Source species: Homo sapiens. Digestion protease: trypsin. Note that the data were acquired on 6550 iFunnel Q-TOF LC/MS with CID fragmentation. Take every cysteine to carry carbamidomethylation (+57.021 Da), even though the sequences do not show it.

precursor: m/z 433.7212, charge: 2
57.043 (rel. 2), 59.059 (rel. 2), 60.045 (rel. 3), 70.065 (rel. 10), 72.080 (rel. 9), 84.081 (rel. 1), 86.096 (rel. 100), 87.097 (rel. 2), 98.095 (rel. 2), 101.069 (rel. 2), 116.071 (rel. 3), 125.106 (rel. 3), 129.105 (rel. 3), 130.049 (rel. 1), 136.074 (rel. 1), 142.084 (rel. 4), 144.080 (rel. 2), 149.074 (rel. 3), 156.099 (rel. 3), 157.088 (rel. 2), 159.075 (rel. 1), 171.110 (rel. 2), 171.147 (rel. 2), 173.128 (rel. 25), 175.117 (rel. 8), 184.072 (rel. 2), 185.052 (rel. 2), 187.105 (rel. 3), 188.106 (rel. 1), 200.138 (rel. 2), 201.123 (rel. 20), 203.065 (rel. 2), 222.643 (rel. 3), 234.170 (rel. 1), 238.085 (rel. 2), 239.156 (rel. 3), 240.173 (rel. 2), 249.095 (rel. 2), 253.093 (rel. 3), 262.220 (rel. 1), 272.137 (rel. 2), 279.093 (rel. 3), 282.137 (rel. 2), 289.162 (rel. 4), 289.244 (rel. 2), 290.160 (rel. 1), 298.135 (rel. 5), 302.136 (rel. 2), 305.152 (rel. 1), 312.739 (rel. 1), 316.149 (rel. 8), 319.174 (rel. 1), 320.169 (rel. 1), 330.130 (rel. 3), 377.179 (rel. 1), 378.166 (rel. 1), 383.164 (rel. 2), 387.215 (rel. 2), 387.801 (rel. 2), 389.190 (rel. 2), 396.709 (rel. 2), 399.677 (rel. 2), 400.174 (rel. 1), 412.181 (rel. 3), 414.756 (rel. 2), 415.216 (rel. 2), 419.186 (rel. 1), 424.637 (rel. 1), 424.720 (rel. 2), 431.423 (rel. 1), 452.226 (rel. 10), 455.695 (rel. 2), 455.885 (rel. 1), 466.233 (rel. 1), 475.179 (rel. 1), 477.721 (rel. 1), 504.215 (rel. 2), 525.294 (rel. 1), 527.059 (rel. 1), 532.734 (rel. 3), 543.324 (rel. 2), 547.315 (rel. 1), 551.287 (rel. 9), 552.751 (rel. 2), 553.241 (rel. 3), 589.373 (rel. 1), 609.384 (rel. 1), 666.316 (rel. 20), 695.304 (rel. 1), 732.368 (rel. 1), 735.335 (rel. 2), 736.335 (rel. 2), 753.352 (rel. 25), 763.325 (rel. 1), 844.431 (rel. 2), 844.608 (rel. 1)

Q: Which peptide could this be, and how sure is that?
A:
* LSDVYNR (99%)

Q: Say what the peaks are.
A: 86.096 L/I immonium; 753.352 y6+; 173.128 a2+; 201.123 b2+; 666.316 y5+; 452.226 y3+; 72.080 V immonium; 551.287 y4+; 316.149 b3+; 175.117 y1+; 298.135 b3-H2O+; 289.162 y2+; 60.045 S immonium; 302.136 int(SDV); 736.335 y6-NH3+; 203.065 int(SD); 424.720 parent-H2O++; 735.335 y6-H2O+; 272.137 y2-NH3+; 415.216 b4+; 378.166 int(DVY); 377.179 y6++; 136.074 Y immonium

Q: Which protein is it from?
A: Phenazine biosynthesis-like domain-containing protein (PBLD, P30039), residues 165 to 171.

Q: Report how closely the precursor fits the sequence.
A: The theoretical value, m/z 433.7220, yields a relative error of -1.8 ppm.

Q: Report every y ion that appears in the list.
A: y1, y2, y3, y4, y5 and y6.